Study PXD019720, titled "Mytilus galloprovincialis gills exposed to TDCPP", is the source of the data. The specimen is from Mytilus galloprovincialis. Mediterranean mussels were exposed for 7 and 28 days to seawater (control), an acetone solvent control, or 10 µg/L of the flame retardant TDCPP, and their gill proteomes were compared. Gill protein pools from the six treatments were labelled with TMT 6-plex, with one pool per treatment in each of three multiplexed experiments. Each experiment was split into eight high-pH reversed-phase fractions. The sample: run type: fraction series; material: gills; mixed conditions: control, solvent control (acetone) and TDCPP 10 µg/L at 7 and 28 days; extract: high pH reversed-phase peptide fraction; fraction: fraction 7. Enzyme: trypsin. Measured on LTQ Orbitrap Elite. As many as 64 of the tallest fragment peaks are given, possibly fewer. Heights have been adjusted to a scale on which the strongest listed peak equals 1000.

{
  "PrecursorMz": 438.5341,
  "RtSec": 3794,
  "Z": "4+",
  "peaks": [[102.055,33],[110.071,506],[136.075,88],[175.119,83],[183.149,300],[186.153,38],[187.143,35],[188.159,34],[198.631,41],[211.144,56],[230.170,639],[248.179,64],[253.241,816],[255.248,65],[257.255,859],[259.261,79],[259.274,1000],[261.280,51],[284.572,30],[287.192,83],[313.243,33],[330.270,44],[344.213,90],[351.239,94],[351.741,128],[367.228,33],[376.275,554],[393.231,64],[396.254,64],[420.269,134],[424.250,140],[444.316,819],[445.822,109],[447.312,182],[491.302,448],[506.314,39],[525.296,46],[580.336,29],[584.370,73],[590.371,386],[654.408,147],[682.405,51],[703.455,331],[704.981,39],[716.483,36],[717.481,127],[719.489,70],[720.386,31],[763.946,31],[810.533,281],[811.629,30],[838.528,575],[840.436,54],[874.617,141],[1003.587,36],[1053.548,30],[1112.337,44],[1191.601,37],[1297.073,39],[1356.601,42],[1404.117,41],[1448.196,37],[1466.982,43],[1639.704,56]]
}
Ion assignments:
376.275,y1 +K(tmt)
491.302,y2 +D
590.371,y3 +V
703.455,y4 +I
344.213,b1 +(tmt)-N
351.239,b2++ +K(tmt)
838.528,b3 +H
810.533,a3
110.071,Imm-H
230.170,cleaved tag
Rank 1: (tmt)-NK(tmt)HPIIVDK(tmt) (confidence 99%)
Molecular formula: C72[13C]12H142N17[15N]3O19
Theoretical neutral mass: 1750.1074 Da
Matched intensity: 36%
From protein: Cancer susceptibility candidate protein 1 (MGAL_10B002333, A0A8B6E1P8)
Residues the ladder does not order: P4-I5